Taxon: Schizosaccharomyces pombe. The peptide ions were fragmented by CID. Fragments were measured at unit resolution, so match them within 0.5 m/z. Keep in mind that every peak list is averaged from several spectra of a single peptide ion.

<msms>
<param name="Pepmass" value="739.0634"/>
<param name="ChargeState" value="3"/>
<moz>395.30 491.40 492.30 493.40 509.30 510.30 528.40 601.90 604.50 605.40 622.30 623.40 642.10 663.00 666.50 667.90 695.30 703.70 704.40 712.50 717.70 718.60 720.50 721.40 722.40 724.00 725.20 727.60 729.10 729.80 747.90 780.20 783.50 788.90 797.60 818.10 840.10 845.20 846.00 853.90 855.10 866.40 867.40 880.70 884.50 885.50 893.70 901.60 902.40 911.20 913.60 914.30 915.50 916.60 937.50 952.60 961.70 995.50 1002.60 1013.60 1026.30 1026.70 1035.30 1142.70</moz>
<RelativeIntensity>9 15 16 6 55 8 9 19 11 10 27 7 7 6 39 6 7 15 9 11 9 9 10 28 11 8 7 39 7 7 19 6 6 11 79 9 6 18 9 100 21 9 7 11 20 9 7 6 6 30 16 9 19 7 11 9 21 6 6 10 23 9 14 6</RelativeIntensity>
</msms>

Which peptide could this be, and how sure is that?
NPILAHLGVSAEEYVLNTFK - 0.99

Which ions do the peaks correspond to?
853.90 → y15^2+ or b16^2+
797.60 → b15^2+
509.30 → y4 or b5
666.50 → b13^2+
911.20 → b17^2+
721.40 → y6
622.30 → y5
961.70 → b18^2+
884.50 → y7
915.50 → b9
601.90 → b12^2+
747.90 → b14^2+
492.30 → b5-NH3 or y4-NH3
1035.30 → b19^2+
722.40 → y6 M+1
1013.60 → y8
952.60 → b18-H2O^2+
395.30 → y3
885.50 → y7 M+1
528.40 → b11-H2O^2+
704.40 → y6-NH3
623.40 → y5 M+1
729.10 → y13^2+
916.60 → b9 M+1
1142.70 → y9
995.50 → y8-H2O

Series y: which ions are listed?
y3, y5, y6, y7, y8, y9 and y13.

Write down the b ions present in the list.
b9, b12, b13, b14, b15, b17, b18 and b19.

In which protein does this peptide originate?
Uncharacterized WD repeat-containing protein C3D6.12 (SPBC3D6.12, P87177), residues 778 to 797.